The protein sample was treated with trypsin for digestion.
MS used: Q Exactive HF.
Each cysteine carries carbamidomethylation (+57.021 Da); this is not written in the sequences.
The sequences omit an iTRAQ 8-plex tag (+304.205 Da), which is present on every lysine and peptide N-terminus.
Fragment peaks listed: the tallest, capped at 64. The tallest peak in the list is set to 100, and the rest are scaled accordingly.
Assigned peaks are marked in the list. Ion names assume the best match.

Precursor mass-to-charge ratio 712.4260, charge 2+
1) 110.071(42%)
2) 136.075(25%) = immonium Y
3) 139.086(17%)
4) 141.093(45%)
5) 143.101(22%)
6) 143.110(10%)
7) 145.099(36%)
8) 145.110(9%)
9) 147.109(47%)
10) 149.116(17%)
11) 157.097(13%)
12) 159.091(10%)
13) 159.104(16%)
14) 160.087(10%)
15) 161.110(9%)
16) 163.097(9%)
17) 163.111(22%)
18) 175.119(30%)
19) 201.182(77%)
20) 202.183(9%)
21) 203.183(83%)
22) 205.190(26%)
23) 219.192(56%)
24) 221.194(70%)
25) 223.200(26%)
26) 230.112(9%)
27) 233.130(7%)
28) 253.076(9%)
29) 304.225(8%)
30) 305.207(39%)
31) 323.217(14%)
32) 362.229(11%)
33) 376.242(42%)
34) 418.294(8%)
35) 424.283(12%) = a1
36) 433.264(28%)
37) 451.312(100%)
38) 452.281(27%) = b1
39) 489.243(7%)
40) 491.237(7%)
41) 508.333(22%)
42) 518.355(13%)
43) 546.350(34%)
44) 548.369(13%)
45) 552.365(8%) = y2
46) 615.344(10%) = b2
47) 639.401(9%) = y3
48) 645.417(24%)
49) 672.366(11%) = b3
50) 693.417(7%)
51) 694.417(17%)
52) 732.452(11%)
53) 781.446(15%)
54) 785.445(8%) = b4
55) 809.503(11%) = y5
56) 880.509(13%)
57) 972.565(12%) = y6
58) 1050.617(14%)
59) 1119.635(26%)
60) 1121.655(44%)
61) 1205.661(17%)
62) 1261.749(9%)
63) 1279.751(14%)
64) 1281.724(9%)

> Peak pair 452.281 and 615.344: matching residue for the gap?
The spacing comes out at 163.063. That corresponds to tyrosine (Y), residue mass 163.063.

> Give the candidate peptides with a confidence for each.
FYGLSTK [0.98]